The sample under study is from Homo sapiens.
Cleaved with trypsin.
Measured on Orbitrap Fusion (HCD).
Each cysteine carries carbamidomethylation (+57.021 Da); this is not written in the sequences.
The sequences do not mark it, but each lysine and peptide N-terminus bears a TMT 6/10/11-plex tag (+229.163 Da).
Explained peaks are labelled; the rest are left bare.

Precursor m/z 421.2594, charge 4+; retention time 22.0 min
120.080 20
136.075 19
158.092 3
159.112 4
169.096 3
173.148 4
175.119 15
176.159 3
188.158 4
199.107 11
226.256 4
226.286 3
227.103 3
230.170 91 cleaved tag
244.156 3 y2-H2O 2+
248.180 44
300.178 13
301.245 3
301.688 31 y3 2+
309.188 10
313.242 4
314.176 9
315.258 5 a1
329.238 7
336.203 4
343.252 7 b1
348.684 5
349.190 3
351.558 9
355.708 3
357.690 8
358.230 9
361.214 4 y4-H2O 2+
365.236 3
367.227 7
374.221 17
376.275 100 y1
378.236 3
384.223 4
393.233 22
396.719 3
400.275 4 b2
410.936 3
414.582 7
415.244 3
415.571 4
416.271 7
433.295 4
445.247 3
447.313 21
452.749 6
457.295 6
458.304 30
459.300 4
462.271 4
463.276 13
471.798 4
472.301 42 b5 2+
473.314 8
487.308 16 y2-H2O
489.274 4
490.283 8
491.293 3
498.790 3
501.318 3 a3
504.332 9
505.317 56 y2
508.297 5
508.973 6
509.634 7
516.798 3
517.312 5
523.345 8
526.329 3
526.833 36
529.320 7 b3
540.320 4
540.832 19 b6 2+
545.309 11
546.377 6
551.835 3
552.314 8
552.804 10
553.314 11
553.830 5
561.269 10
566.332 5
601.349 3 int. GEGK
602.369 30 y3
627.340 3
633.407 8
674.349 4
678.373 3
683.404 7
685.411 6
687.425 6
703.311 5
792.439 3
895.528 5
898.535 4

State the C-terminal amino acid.
Lysine, i.e. K.

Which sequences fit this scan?
LGEGKHPEK, probability 99%